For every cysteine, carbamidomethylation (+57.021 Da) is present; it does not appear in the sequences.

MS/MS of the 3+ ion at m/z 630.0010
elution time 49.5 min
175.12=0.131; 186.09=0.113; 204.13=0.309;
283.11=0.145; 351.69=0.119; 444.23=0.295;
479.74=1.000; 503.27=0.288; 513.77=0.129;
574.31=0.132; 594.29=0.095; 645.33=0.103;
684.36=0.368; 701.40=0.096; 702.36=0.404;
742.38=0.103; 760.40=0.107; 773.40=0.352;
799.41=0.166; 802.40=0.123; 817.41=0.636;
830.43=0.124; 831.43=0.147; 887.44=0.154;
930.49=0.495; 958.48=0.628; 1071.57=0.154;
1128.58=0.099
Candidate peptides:
1. RQFAAQANAIGPW(diox)IQGK (prob. 85%)
Mods: dioxidation on W13 | Elemental formula: C84H130N26O24 | Error: +3.2 ppm | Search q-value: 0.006 | Protein: Alpha-actinin-3 (Actn3, O88990) | Residues: 646-662 | Organism: Mus musculus | Order not shown by the fragments: R1-Q2, F3-A4, P12-Q15, G16-K17
Marked peaks: 479.74 = b9++; 817.41 = y7; 958.48 = b9; 930.49 = y8; 702.36 = b6; 684.36 = b6-H2O; 773.40 = b7; 204.13 = y2; 444.23 = b8++; 503.27 = b4; 887.44 = b8; 1071.57 = b10; 574.31 = b5; 802.40 = y15++; 351.69 = b6++; 186.09 = int. AN; 760.40 = y6; 1128.58 = b11

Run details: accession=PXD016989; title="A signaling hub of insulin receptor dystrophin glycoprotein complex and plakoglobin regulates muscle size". Sample origin: Mus musculus. Conditions of this sample: extract: anion exchange (Resource Q) protein complex fraction, SDS-PAGE lane in-gel digest. Enzyme used for proteolysis: trypsin. Fragmentation: HCD; instrument: Q Exactive.